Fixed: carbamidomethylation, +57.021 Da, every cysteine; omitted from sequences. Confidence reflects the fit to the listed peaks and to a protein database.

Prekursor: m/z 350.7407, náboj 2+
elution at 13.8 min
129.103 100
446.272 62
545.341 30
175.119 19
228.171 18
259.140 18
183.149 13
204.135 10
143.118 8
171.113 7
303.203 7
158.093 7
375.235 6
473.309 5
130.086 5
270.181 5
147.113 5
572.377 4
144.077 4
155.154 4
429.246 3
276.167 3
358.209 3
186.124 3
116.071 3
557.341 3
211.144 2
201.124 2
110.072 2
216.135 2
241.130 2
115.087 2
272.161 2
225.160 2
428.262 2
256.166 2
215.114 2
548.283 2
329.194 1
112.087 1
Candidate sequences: {"KVGIVGK": 0.90}
Monoisotopic mass: 699.4643 Da; Mass error: +3.6 ppm; Matched intensity: 42%; Protein match: Large ribosomal subunit protein eL43 (Rpl37a, P61514); Neutral mass: 699.467 Da; Order not shown by the fragments: G3-I4
Peaks accounted for: y1 = 147.113 | y2 = 204.135 | y3 = 303.203 | y5 = 473.309 | y6 = 572.377 | b2 = 228.171 | y1-H2O = 129.103 | y1-NH3 = 130.086 | y2-H2O = 186.124 | b2-NH3 = 211.144

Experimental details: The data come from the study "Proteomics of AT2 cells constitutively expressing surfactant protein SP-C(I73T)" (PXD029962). Derived from Mus musculus. Experimental condition: strain: C57BL/6J; material: isolated lung alveolar type 2 cells; genotype: Sftpc I73T knock-in with Emc3 deletion in AT2 cells (I73T/CreERT;Emc3 flox/flox). Proteolysis: trypsin. Instrument: Q Exactive HF (fragmentation by HCD).